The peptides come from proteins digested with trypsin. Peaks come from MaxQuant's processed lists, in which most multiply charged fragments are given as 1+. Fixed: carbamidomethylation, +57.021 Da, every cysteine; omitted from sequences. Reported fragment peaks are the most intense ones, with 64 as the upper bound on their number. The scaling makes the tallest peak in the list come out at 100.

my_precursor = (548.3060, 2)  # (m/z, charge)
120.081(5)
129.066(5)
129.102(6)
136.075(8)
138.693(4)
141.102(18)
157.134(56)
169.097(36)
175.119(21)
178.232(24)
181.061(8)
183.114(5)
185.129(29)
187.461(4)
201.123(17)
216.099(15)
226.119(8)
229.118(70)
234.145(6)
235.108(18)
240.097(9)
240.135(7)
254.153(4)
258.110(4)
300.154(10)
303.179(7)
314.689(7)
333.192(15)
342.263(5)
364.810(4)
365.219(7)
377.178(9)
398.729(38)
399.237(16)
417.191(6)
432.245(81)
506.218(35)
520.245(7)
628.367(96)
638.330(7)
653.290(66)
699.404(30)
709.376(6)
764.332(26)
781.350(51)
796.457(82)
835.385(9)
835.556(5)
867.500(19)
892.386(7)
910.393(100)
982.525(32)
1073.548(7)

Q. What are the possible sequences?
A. IDAPAPVPTSK 0.99

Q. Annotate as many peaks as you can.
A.
y2 234.145
y4 432.245
y6 628.367
y6²⁺ 314.689
y7 699.404
y8 796.457
y8²⁺ 398.729
y9 867.500
y10 982.525
b2 229.118
b3 300.154
y1-H2O 129.102
a2 201.123
AP-CO internal 141.102
AP internal 169.097
APA internal 240.135
PAPV internal 365.219

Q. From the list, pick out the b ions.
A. b2 and b3.

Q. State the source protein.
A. Enhancer of polycomb-like protein (LOC113504304, A0A7E5WPU8, Trichoplusia ni), residues 818 to 828.

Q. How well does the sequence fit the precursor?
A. Calc. m/z 548.3059, error +0.2 ppm.